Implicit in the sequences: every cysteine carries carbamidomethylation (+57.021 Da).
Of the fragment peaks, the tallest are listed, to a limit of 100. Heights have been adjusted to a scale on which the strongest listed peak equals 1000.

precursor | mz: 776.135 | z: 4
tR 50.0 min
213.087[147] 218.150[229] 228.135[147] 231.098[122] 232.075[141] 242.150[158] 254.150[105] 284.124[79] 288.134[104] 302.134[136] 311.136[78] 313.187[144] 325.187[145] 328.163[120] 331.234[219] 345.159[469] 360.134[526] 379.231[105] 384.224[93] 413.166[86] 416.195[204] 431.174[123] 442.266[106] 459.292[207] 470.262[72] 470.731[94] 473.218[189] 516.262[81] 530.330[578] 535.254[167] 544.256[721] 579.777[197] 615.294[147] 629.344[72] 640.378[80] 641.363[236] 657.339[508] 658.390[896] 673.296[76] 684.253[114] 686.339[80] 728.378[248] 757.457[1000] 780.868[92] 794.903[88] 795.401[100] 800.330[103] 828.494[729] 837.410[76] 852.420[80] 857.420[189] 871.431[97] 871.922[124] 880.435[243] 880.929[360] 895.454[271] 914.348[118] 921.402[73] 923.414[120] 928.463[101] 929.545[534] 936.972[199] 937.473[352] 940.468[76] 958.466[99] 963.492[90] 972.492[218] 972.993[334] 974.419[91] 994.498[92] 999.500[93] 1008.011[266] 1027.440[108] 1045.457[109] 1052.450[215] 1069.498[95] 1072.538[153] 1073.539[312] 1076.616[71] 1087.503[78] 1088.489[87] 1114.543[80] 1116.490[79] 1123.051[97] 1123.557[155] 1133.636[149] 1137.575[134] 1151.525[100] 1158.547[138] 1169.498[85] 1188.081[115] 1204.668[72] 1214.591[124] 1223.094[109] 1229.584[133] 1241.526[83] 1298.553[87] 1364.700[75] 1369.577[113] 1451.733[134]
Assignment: AICAQIAETEAALGNHSCAGFTAVQAQLAK (confident)
Calculated monoisotopic mass: 3100.5070 Da; Bonds covered: 25 of 29; From protein: 3-methylmercaptopropionyl-CoA dehydrogenase (H16_A0816, Q0KDF8); Position in protein: 464-493; Species: Cupriavidus necator; Observed mass: 3100.511 Da
Ions assigned:
213.087 internal-ET-18
218.150 y2
228.135 internal-VQ
231.098 internal-ET
232.075 internal-CA
242.150 internal-QI
284.124 internal-AET-18
302.134 internal-AET
313.187 internal-AQI
328.163 internal-QAQ
331.234 y3
345.159 b3
360.134 internal-CAQ
379.231 y7^2
384.224 internal-AQIA
416.195 b4
431.174 internal-AETE
442.266 y4-17
459.292 y4
473.218 internal-ICAQ
516.262 a5
530.330 y5
544.256 b5
629.344 a6
641.363 y6-17
657.339 b6
658.390 y6
728.378 b7
757.457 y7
794.903 y15^2
795.401 y15^2 13C
828.494 y8
857.420 b8
871.431 y17-18^2
871.922 y17-17^2
880.435 y17^2
880.929 y17^2 13C
928.463 y18-17^2
929.545 y9
936.972 y18^2
937.473 y18^2 13C
958.466 b9
963.492 y19-18^2
972.492 y19^2
972.993 y19^2 13C
999.500 y20-17^2
1008.011 y20^2
1069.498 b10-18
1072.538 y21^2
1076.616 y10
1087.503 b10
1114.543 y22-17^2
1123.051 y22^2
1123.557 y22^2 13C
1133.636 y11
1158.547 b11
1204.668 y12
1214.591 y24-17^2
1223.094 y24^2
1229.584 b12
1364.700 y13
1451.733 y14

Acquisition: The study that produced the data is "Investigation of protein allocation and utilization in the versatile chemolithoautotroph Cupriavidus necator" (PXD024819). The specimen is from Cupriavidus necator H16. Recorded for this sample: strain: H16 (DSM 428); genome: GCA_000009285.2; material: whole cells; setting: chemostat steady state; medium: minimal medium, ammonium limitation (fructose carbon source); dilution rate: 0.25 per hour. Protease for the digest: trypsin. MS/MS on Q Exactive HF, fragmentation by HCD.